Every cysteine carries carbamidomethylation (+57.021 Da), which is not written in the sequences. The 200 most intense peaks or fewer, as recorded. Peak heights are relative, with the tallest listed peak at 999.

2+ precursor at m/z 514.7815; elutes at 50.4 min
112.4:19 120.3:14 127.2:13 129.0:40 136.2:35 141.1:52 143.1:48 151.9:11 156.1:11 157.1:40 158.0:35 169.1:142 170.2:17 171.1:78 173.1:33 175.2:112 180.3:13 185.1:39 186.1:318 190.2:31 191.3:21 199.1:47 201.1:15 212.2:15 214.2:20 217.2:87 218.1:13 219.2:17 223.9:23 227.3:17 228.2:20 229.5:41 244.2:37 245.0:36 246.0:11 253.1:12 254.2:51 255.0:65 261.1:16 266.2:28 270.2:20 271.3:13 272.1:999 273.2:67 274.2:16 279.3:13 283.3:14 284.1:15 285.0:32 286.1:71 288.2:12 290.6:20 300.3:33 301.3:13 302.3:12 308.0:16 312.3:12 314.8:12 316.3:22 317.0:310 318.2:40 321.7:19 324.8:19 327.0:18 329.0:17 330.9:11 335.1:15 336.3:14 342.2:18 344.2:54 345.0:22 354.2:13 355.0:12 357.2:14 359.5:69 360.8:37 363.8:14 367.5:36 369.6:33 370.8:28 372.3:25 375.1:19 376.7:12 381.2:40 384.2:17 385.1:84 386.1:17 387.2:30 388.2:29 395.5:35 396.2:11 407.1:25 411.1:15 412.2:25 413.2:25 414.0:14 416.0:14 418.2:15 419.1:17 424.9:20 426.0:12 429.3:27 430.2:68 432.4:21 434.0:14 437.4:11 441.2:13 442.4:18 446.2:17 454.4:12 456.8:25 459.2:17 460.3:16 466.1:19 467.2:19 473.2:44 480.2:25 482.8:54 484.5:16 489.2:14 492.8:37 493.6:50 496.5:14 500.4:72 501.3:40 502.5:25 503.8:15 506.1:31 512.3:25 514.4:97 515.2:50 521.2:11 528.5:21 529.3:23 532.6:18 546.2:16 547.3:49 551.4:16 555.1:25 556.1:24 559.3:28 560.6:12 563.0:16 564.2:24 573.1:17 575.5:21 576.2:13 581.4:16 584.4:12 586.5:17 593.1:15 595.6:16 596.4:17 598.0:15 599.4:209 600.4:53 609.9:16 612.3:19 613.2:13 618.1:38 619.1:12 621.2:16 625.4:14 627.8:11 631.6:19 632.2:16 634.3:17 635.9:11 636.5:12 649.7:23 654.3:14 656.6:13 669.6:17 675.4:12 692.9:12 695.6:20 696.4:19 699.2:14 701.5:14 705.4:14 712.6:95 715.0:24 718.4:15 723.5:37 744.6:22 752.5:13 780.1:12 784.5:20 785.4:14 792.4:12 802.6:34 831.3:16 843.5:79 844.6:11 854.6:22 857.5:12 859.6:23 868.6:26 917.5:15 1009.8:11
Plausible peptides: {"ANMIVIDPR": 0.99}
Mods: none
Calculated mass: 1027.5485 Da
Order taken from the database: A1-N2
Ions assigned: 272.1 = y2; 186.1 = b2; 317.0 = b3; 599.4 = y5; 169.1 = b2-NH3; 175.2 = y1; 712.6 = y6; 843.5 = y7; 500.4 = y4; 430.2 = b4; 600.4 = y5 isotope; 254.2 = y2-H2O; 157.1 = y1-H2O; 387.2 = y3; 512.3 = b5-NH3; 412.2 = b4-H2O; 529.3 = b5; 844.6 = y7 isotope

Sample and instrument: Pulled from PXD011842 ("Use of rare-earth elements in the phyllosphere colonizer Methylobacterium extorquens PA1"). This one is from Methylorubrum extorquens PA1. Sample conditions: strain: PA1; material: bacterial cells. The protease used was trypsin. The peptide ions were fragmented by HCD; the mass spectrometer was Orbitrap Fusion. Fragments were measured at unit resolution, so match them within 0.5 m/z.